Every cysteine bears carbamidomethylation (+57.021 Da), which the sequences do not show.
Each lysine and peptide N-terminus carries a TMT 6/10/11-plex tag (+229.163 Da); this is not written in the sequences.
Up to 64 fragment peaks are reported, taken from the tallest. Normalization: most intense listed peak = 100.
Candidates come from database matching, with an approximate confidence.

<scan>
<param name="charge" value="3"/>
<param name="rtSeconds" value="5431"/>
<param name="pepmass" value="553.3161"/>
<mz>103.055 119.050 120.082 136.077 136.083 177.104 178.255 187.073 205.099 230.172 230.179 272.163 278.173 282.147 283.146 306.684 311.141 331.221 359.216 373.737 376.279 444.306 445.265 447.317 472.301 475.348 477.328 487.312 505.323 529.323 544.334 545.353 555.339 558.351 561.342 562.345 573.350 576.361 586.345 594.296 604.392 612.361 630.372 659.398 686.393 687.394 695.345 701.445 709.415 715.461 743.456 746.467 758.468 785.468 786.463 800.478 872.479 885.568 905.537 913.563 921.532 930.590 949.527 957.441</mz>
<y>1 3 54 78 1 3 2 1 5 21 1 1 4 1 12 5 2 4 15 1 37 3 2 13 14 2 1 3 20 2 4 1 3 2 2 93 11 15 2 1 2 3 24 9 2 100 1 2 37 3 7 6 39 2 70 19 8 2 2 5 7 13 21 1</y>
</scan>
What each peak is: y1 +K 376.279; y2 +E 505.323; y3 +G 562.345; y4 +F 709.415; y5 +Y 872.479; b1 +E 359.216; b2 +L 472.301; b3 +T 573.350; b4 +G 630.372; b5 +G 687.394; b6 +V 786.463; b7 +Y 949.527; y2-18 487.312; y3-18 544.334; b3-18 555.339; b4-18 612.361; a1 331.221; a2 444.306; a3 545.353; a5 659.398; a6 758.468; a7 921.532; FG-28 internal 177.104; GE internal 187.073; FG internal 205.099; LTG internal 272.163; YF-28 internal 283.146; YF internal 311.141; immonium F 120.082; immonium Y 136.077; cleaved tag 230.172
Ranked matches:
1) ELTGGVYFGEK, firm, 99%
Monoisotopic mass: 1656.9129 Da
Mass error: +8.2 ppm
Explained intensity: 84%
Bond coverage: 10 of 10
Protein: 3-isopropylmalate dehydrogenase (leuB, Q24XT2)
Taxon: Desulfitobacterium hafniense
Residues whose order the peaks leave open: none

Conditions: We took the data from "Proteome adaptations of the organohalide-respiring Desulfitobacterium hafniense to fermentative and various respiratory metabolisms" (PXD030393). Origin (species): Desulfitobacterium hafniense DCB-2. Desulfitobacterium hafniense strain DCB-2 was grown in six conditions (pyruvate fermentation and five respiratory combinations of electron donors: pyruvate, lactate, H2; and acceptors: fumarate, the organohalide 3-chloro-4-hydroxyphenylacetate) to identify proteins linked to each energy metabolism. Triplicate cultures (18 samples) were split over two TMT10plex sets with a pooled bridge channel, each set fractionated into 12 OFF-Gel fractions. Enzyme: trypsin. Spectra were acquired by HCD fragmentation; the instrument was Orbitrap Fusion Lumos.